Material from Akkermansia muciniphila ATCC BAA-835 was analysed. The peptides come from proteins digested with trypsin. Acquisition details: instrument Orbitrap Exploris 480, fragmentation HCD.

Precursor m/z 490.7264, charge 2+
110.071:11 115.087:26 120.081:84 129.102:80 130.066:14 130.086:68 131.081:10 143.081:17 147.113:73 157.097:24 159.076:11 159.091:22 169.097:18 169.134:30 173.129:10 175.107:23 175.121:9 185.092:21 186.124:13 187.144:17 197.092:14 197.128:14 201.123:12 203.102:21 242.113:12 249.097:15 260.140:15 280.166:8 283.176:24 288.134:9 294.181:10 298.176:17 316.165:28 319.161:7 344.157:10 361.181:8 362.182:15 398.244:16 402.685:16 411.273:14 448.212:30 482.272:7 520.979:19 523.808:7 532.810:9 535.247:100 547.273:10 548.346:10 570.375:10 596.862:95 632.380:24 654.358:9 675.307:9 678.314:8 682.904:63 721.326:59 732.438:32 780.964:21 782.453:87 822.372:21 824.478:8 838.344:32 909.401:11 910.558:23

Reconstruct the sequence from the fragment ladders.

Precursor m/z 490.7264 at 2+ works out to 979.438 Da neutral mass.

Here is the y series, read from the C-terminus and starting from water plus a proton (19.018):
y1 175.121: +156.103 = R
y? 361.181: +186.060 = a gap that may be W, or A + D, or E + G (this step gives no order)
y? 448.212: +87.031 = S
y? 535.247: +87.035 = S
y? 721.326: +186.079 = W
y? 822.372: +101.046 = T
y? 909.401: +87.029 = S
Step from the last y ion to MH+: 71.04 = A

Reading, N- to C-terminus: ASTWSS[gap 186.060]R (unresolved stretches are given as masses).

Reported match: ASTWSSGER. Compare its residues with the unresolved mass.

Gap 186.060 -> GE (186.064)
Whole peptide: calculated 979.436 Da, measured 979.438.

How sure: very high
Fragment ions:
  175.121 y1 +R
  361.181 y3 +GE
  448.212 y4 +S
  535.247 y5 +S
  721.326 y6 +W
  822.372 y7 +T
  909.401 y8 +S
  159.076 b2 +AS
  344.157 y3-NH3
  402.685 y7-H2O++
  242.113 b3-H2O
  131.081 a2
  159.091 imm. W